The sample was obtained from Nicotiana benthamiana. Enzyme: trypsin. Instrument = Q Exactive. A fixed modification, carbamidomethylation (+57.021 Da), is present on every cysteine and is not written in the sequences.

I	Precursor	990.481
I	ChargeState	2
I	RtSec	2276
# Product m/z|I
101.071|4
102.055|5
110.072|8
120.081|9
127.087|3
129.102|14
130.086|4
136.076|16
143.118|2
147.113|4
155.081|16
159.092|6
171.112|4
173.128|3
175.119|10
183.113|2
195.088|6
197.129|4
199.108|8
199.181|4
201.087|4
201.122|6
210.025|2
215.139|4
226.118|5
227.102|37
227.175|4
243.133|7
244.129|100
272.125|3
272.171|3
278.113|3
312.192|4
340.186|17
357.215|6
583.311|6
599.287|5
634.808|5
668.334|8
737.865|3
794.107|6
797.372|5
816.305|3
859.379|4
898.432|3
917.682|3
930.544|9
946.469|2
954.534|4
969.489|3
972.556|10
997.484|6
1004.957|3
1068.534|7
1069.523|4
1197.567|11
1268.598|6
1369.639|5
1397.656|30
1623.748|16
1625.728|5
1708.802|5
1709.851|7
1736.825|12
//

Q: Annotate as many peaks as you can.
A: 244.129 (y3), 227.102 (int. EP), 1397.656 (b13), 340.186 (int. PEI), 155.081 (int. PG), 1623.748 (b15), 1736.825 (b16), 1197.567 (b11), 199.108 (int. EP-28), 668.334 (b6), 243.133 (int. EI), 1068.534 (b10), 997.484 (b9), 357.215 (y4), 1268.598 (b12), 201.122 (a2), 583.311 (y6), 102.055 (imm E), 634.808 (b12^2), 599.287 (b11^2), 797.372 (b7), 226.118 (y3-18), 201.087 (int. AE), 215.139 (int. EI-28), 171.112 (int. VA), 127.087 (int. PG-28), 898.432 (b8), 272.125 (int. AEA), 143.118 (int. VA-28)

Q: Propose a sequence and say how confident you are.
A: LDRPADETVAEAEPEIPGA
Confidence: 99%
Competing matches: none

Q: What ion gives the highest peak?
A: That's y3 at m/z 244.129, in other words the last 3 residues (PGA), charge 1+.